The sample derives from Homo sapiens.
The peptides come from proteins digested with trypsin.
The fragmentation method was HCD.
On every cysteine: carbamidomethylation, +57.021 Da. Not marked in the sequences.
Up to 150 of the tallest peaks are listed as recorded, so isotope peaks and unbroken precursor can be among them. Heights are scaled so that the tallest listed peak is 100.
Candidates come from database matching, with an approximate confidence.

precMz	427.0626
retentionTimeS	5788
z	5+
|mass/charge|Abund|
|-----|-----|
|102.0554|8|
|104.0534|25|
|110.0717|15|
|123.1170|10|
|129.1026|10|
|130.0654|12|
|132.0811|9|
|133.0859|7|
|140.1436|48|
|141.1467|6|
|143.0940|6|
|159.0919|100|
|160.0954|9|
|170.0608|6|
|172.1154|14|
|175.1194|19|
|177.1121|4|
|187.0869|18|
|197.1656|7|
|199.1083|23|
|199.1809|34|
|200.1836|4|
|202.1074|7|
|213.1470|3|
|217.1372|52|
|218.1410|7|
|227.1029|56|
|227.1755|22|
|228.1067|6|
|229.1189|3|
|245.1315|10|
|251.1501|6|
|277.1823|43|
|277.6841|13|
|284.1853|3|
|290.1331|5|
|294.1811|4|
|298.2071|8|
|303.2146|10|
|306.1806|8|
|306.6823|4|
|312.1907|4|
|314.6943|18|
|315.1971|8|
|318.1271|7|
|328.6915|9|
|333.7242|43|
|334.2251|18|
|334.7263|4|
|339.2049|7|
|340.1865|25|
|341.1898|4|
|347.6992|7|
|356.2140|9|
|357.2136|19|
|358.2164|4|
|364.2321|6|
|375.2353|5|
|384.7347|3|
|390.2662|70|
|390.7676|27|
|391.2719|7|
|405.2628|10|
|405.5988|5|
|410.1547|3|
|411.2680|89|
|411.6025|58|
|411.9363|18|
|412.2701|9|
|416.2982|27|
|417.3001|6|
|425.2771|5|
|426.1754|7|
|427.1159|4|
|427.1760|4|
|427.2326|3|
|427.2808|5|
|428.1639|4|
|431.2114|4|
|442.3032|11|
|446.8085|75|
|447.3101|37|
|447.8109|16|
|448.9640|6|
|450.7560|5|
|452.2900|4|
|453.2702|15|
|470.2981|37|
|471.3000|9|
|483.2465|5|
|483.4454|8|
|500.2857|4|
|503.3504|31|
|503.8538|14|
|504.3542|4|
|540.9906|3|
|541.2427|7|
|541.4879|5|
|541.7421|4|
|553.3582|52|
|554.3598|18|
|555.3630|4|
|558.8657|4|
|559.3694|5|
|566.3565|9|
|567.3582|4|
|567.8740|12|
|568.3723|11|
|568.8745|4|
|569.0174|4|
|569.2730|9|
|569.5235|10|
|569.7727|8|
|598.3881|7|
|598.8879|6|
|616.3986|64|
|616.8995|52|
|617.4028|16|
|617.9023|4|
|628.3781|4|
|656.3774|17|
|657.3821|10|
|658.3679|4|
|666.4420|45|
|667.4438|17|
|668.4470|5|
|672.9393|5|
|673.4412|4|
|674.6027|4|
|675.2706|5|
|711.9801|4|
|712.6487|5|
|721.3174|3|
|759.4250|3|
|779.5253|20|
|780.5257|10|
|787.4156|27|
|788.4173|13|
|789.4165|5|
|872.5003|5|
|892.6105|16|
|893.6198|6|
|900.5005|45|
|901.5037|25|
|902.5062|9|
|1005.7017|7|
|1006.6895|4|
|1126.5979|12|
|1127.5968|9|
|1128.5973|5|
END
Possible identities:
- KLDLWMLPEILIIHLKR, 0.99
PTMs: none; Monoisotopic mass: 2130.2751 Da; Protein: Ubiquitin carboxyl-terminal hydrolase 11 (USP11, P51784); Species: Homo sapiens; Order not shown by the fragments: K1-D3
Peaks accounted for: 102.0554 imm E, 104.0534 imm M, 110.0717 imm H, 159.0919 imm W, 160.0954 imm W 13C, 175.1194 y1, 199.1083 int(PE-CO), 199.1809 int(IL-CO), 200.1836 int(IL-CO) 13C, 217.1372 int(ML-CO), 218.1410 int(ML-CO) 13C, 227.1029 int(PE), 227.1755 int(IL), 228.1067 int(PE) 13C, 229.1189 int(LD), 245.1315 int(ML), 251.1501 int(IH), 277.1823 y4^2+, 277.6841 y4^2+ 13C, 290.1331 int(WM-CO), 298.2071 y7^3+, 303.2146 y2, 318.1271 int(WM), 328.6915 b5^2+, 333.7242 y5^2+, 334.2251 y5^2+ 13C, 334.7263 y5^2+ 13C2, 339.2049 b3-H2O, 340.1865 b3-NH3, 341.1898 b3-NH3 13C, 357.2136 b3, 358.2164 b3 13C, 364.2321 int(IIH), 390.2662 y6^2+, 390.7676 y6^2+ 13C, 391.2719 y6^2+ 13C2, 411.2680 y10^3+, 411.6025 y10^3+ 13C, 411.9363 y10^3+ 13C2, 412.2701 y10^3+ 13C3, 416.2982 y3, 417.3001 y3 13C, 431.2114 int(LWM), 442.3032 a4, 446.8085 y7^2+, 447.3101 y7^2+ 13C, 447.8109 y7^2+ 13C2, 448.9640 y11^3+, 450.7560 b7^2+, 452.2900 b4-H2O, 453.2702 b4-NH3, 470.2981 b4, 471.3000 b4 13C, 503.3504 y8^2+, 503.8538 y8^2+ 13C, 504.3542 y8^2+ 13C2, 553.3582 y4, 554.3598 y4 13C, 555.3630 y4 13C2, 558.8657 y9-H2O^2+, 559.3694 y9-H2O^2+ 13C, 566.3565 int(PEILI), 567.3582 int(PEILI) 13C, 567.8740 y9^2+, 568.3723 y9^2+ 13C, 568.8745 y9^2+ 13C2, 616.3986 y10^2+, 616.8995 y10^2+ 13C, 617.4028 y10^2+ 13C2, 617.9023 y10^2+ 13C3, 628.3781 a5, 656.3774 b5, 657.3821 b5 13C, 666.4420 y5, 667.4438 y5 13C, 668.4470 y5 13C2, 672.9393 y11^2+, 673.4412 y11^2+ 13C, 759.4250 a6, 779.5253 y6, 780.5257 y6 13C, 787.4156 b6, 788.4173 b6 13C, 789.4165 b6 13C2, 892.6105 y7, 893.6198 y7 13C, 900.5005 b7, 901.5037 b7 13C, 902.5062 b7 13C2, 1005.7017 y8, 1126.5979 b9, 1127.5968 b9 13C, 1128.5973 b9 13C2